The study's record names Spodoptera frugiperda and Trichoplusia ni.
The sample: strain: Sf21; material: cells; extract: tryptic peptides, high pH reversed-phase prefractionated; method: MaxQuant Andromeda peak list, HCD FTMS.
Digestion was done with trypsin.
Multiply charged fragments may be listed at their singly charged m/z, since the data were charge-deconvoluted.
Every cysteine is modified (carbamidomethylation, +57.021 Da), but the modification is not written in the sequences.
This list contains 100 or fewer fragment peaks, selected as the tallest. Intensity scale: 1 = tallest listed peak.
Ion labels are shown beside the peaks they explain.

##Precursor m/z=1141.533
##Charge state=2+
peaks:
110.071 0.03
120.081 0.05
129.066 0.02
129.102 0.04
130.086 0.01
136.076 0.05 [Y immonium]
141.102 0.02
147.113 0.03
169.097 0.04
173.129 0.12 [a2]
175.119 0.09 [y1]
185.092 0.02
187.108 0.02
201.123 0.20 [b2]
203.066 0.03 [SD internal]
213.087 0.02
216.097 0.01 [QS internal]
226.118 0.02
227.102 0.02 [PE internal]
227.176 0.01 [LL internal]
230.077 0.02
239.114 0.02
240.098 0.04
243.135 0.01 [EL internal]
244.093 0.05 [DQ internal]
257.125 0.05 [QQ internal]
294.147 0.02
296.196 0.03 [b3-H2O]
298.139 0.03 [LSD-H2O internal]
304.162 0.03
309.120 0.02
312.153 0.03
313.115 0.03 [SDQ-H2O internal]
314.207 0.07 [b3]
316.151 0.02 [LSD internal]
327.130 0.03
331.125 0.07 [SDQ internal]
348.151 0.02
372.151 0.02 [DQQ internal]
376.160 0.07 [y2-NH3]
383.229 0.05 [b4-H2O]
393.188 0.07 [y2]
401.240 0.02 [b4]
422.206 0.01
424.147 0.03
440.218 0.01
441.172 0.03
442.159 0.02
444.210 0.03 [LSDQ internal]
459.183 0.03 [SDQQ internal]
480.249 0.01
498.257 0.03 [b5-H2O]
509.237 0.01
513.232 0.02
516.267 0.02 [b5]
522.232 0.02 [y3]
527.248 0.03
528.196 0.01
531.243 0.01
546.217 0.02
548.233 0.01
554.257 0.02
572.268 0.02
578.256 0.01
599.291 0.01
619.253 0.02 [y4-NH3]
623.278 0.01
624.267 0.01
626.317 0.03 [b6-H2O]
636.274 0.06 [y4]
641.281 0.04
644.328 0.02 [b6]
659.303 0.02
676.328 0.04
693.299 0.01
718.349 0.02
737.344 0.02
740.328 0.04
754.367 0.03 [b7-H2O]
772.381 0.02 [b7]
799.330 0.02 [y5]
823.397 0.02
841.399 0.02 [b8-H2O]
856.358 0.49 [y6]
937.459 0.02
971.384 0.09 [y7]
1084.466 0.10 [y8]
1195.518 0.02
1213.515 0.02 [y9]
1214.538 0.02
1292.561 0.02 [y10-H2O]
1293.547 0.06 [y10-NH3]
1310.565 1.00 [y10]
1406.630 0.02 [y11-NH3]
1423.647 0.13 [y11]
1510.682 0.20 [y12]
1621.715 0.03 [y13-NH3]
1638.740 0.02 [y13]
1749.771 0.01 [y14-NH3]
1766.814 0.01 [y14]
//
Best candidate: SLLSDQQSLPELDGYNEW(diox)R (fairly confident, 90%)
Formula: C98H148N26O37
Bond coverage: 17 of 18
Residues whose order the peaks leave open: S1-L2